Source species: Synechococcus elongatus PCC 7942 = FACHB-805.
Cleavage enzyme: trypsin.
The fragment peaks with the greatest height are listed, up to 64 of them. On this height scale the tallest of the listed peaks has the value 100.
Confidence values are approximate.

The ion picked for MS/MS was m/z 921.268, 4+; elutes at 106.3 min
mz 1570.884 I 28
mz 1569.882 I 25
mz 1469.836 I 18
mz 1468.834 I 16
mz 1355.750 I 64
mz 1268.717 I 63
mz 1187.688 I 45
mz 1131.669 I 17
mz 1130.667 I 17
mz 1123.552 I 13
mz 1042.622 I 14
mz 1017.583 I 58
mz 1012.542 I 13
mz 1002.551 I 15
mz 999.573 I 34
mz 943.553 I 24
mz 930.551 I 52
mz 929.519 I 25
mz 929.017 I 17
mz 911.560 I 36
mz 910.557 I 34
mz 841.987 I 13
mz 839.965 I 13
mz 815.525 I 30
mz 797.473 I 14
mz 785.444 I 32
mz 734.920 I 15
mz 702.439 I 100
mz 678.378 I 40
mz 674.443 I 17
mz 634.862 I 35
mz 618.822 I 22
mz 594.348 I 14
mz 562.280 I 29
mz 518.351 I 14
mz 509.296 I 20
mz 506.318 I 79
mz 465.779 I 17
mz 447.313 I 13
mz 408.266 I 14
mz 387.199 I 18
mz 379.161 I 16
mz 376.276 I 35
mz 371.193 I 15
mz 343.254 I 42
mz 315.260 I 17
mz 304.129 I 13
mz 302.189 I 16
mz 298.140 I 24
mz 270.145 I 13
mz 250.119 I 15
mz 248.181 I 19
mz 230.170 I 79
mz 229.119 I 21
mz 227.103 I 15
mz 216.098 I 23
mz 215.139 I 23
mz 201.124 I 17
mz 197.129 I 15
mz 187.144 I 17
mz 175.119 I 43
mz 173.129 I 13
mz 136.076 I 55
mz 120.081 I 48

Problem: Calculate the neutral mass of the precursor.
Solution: The calculation (m/z − 1.00728) × 4 returns 3681.043 Da.

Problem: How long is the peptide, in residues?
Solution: Length: 30 residues.

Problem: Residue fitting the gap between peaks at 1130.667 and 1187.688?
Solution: Taking the difference yields 57.021, in agreement with glycine (G), residue mass 57.021.

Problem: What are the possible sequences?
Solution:
1) [TMT6plex]-IYPVLDSLGLTNYFSSITISPEVGAAK[TMT6plex]PDR (probable, 90%)

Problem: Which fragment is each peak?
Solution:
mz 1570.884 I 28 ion y13+ isotope
mz 1569.882 I 25 ion y13+
mz 1469.836 I 18 ion y12+ isotope
mz 1468.834 I 16 ion y12+
mz 1355.750 I 64 ion y11+
mz 1268.717 I 63 ion y10+
mz 1187.688 I 45 ion b9+
mz 1131.669 I 17 ion b8+ isotope
mz 1130.667 I 17 ion b8+
mz 1123.552 I 13 ion ?
mz 1042.622 I 14 ion y8+
mz 1017.583 I 58 ion b7+
mz 1012.542 I 13 ion ?
mz 1002.551 I 15 ion y17++
mz 999.573 I 34 ion b7-H2O+
mz 943.553 I 24 ion y7+
mz 930.551 I 52 ion b6+
mz 929.519 I 25 ion y16++ isotope
mz 929.017 I 17 ion y16++
mz 911.560 I 36 ion ?
mz 910.557 I 34 ion ?
mz 841.987 I 13 ion y14++
mz 839.965 I 13 ion ?
mz 815.525 I 30 ion b5+
mz 797.473 I 14 ion ?
mz 785.444 I 32 ion y13++
mz 734.920 I 15 ion y12++
mz 702.439 I 100 ion b4+
mz 678.378 I 40 ion y11++
mz 674.443 I 17 ion a4+
mz 634.862 I 35 ion y10++
mz 618.822 I 22 ion ?
mz 594.348 I 14 ion ?
mz 562.280 I 29 ion ?
mz 518.351 I 14 ion ?
mz 509.296 I 20 ion ?
mz 506.318 I 79 ion b2+
mz 465.779 I 17 ion ?
mz 447.313 I 13 ion ?
mz 408.266 I 14 ion ?
mz 387.199 I 18 ion y3+
mz 379.161 I 16 ion TNY internal
mz 376.276 I 35 ion ?
mz 371.193 I 15 ion ?
mz 343.254 I 42 ion b1+
mz 315.260 I 17 ion a1+
mz 304.129 I 13 ion ?
mz 302.189 I 16 ion ?
mz 298.140 I 24 ion ?
mz 270.145 I 13 ion ?
mz 250.119 I 15 ion ?
mz 248.181 I 19 ion ?
mz 230.170 I 79 ion whole tag
mz 229.119 I 21 ion LD internal
mz 227.103 I 15 ion PE internal
mz 216.098 I 23 ion TN internal
mz 215.139 I 23 ion LT internal
mz 201.124 I 17 ion SL internal
mz 197.129 I 15 ion PV internal
mz 187.144 I 17 ion LT-CO internal
mz 175.119 I 43 ion y1+
mz 173.129 I 13 ion SL-CO internal
mz 136.076 I 55 ion imm(Y)
mz 120.081 I 48 ion imm(F)

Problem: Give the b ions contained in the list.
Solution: b1, b2, b4, b5, b6, b7, b8 and b9.